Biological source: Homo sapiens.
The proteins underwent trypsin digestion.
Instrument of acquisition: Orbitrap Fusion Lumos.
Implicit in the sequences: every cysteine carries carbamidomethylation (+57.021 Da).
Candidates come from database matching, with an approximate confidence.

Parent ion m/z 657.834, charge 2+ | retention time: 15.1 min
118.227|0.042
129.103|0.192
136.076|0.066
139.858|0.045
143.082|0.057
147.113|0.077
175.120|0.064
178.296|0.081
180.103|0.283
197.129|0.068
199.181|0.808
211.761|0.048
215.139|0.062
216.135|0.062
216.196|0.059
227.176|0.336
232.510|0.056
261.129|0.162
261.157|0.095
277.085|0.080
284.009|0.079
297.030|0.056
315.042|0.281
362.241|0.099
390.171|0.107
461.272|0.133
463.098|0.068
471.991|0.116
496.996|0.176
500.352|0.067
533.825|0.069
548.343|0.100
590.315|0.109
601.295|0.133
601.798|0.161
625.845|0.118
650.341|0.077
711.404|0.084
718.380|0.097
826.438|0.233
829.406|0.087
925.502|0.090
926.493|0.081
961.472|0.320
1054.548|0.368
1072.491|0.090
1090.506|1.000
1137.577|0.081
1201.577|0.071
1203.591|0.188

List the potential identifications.
- IM[+15.9949]EVDYSVSKK [0.99]

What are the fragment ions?
147.113	y1+
362.241	y3+
548.343	y5+
711.404	y6+
826.438	y7+
925.502	y8+
1054.548	y9+
1201.577	y10+
601.295	y10++
261.129	b2+
390.171	b3+
129.103	y1-H2O+
1137.577	y10-CH4SO+
197.129	b2-CH4SO+
136.076	imm. Y
601.798	y10++ isotope

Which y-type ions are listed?
y1, y3, y5, y6, y7, y8, y9 and y10.

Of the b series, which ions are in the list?
b2 and b3.